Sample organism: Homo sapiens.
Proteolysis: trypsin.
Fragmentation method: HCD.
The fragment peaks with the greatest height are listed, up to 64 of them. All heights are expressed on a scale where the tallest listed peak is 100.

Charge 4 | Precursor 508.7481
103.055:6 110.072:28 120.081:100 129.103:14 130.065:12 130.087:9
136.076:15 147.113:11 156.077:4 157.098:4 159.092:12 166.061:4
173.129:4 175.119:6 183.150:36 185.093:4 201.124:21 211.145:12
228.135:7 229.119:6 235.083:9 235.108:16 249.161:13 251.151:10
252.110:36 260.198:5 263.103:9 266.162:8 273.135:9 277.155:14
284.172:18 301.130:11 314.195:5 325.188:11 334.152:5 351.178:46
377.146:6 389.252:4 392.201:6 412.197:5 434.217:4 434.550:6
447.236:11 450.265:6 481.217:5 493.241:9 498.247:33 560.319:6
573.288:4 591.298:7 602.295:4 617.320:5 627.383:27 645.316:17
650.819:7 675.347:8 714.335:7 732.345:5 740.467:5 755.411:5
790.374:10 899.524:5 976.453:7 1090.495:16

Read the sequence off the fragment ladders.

For the precursor at m/z 508.7481 in charge state 4+, the neutral mass is 2030.963 Da.

In the y series, reading runs from the C-terminus and begins at water plus a proton (19.018):
y1 147.113: +128.095 = K
y2 284.172: +137.059 = H
y3 447.236: +163.064 = Y
y4 560.319: +113.083 = L/I
y5 675.347: +115.028 = D
y6 790.374: +115.027 = D
y7 976.453: +186.079 = W
y8 1090.495: +114.042 = N
Last y ion to MH+: 941.48 = an open gap

b series, reading in from the N-terminus, initial value a proton (1.007):
b2 252.110: +251.103 = possibly H + N (order not shown)
b3 351.178: +99.068 = V
b4 498.247: +147.069 = F
b5 645.316: +147.069 = F
b6 732.345: +87.029 = S

Given the precursor mass, the b ion at 732.345 and the y ion at 1090.495 break bonds that are 210.14 apart: possibly L/I + P (order not shown)

The steps fix {251.103}VFFS{210.14}NWDDLYHK, where a mass stands for residues that they leave open. Any L could be I.

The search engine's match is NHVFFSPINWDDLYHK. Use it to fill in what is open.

Gap 251.103 -> NH (251.102)
Gap 210.14 -> PI (210.137)
The peptide's calculated mass is 2030.964 Da.

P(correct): 99%
Peaks accounted for: {"H immonium": 110.072, "F immonium": 120.081, "y1-H2O": 129.103, "y1-NH3": 130.087, "Y immonium": 136.076, "y1": 147.113, "int SP-CO": 157.098, "W immonium": 159.092, "int PI-CO": 183.150, "int SP": 185.093, "int DL-CO": 201.124, "int PI": 211.145, "int IN": 228.135, "int DL": 229.119, "b2-NH3": 235.083, "int FS": 235.108, "int LY-CO": 249.161, "b2": 252.110, "y2-H2O": 266.162, "int NW-CO": 273.135, "int LY": 277.155, "y2": 284.172, "int NW": 301.130, "int PIN": 325.188, "b3-NH3": 334.152, "b3": 351.178, "y10+++": 434.217, "y10+++ iso1": 434.550, "y3": 447.236, "b4-NH3": 481.217, "b4": 498.247, "y4": 560.319, "y9++": 602.295, "a5": 617.320, "b5": 645.316, "y10++": 650.819, "y5": 675.347, "b6-H2O": 714.335, "b6": 732.345, "y6": 790.374, "y7": 976.453, "y8": 1090.495}